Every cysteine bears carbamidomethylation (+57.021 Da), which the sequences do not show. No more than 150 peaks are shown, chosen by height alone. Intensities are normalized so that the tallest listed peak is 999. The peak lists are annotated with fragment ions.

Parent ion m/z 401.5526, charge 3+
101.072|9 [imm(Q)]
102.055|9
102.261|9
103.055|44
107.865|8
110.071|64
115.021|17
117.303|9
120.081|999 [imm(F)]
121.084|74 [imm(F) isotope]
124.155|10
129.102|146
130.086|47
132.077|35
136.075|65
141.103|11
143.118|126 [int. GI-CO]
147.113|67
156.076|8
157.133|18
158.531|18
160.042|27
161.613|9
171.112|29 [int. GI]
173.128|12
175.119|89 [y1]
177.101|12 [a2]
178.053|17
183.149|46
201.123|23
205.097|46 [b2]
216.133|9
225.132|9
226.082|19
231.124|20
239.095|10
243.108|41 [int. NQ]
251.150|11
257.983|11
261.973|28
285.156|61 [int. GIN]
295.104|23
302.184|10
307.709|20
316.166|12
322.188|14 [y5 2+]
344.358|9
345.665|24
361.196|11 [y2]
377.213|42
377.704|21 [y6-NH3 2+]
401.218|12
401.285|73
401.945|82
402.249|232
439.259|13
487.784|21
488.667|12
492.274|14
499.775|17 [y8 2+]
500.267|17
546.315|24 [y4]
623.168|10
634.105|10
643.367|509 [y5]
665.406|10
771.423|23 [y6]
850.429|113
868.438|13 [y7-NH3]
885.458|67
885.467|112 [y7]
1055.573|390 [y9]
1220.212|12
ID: FGINQPGKWR - firm
Chemical formula: C56H83N17O13; Explained intensity: 61%; Backbone bonds with an ion: 8 of 9; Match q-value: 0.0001; Observed mass: 1201.636 Da

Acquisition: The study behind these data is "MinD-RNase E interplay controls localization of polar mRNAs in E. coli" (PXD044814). The sample analysed here came from Escherichia coli. The study asks which proteins localize E. coli mRNAs to the cell poles. Polar transcripts tagged with MS2 binding sites, or an untagged binding-site control, were expressed in a minicell-producing strain. Proteins bound to MS2-GFP were pulled down from purified minicells with anti-GFP and identified by LC-MS/MS. Recorded for this sample: strain: chi1488 (minicell-producing); material: minicells (cell poles); extract: anti-GFP pull-down of MS2-GFP-bound RNA, on-bead tryptic digest. The digest was prepared with trypsin. Instrument for these spectra: Q Exactive Plus. The software merged each recognised isotope cluster into one peak at charge 1.